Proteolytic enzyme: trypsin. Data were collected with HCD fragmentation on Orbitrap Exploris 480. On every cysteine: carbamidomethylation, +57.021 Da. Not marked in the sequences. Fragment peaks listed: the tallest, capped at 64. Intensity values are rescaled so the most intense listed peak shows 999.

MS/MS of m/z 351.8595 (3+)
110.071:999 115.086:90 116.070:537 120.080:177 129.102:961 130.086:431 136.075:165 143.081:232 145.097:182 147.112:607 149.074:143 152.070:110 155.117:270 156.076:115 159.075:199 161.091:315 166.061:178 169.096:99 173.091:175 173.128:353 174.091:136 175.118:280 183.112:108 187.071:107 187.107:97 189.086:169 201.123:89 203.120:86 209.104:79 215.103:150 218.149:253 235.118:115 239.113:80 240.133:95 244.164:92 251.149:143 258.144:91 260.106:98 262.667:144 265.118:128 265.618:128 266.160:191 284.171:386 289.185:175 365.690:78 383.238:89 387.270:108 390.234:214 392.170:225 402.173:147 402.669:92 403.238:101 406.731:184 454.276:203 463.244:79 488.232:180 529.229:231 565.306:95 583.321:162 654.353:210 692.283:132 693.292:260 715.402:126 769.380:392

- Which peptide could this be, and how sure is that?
  APHASSLTAAK
Est. probability: 0.98
Lower-ranked matches: none close

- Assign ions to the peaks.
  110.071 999 imm(H)
115.086 90 ?
116.070 537 ?
120.080 177 ?
129.102 961 y1-18
130.086 431 y1-17
136.075 165 ?
143.081 232 ?
145.097 182 y3(2+)
147.112 607 y1
149.074 143 ?
152.070 110 ?
155.117 270 ?
156.076 115 ?
159.075 199 ?
161.091 315 ?
166.061 178 ?
169.096 99 b2
173.091 175 ?
173.128 353 ?
174.091 136 ?
175.118 280 ?
183.112 108 ?
187.071 107 ?
187.107 97 y4-17(2+)
189.086 169 ?
201.123 89 y2-17
203.120 86 ?
209.104 79 ?
215.103 150 ?
218.149 253 y2
235.118 115 ?
239.113 80 ?
240.133 95 ?
244.164 92 ?
251.149 143 ?
258.144 91 ?
260.106 98 ?
262.667 144 ?
265.118 128 ?
265.618 128 ?
266.160 191 ?
284.171 386 ?
289.185 175 y3
365.690 78 ?
383.238 89 ?
387.270 108 ?
390.234 214 y4
392.170 225 ?
402.173 147 ?
402.669 92 ?
403.238 101 ?
406.731 184 ?
454.276 203 ?
463.244 79 ?
488.232 180 ?
529.229 231 ?
565.306 95 ?
583.321 162 ?
654.353 210 ?
692.283 132 ?
693.292 260 ?
715.402 126 ?
769.380 392 ?
Another precursor seems to contribute: STVDAEAVHK, charge 3, m/z 352.85; its peaks: 189.086 [b2]; 284.171 [y2]; 383.238 [y3]; 454.276 [y4]; 583.321 [y5]; 654.353 [y6]; 769.380 [y7]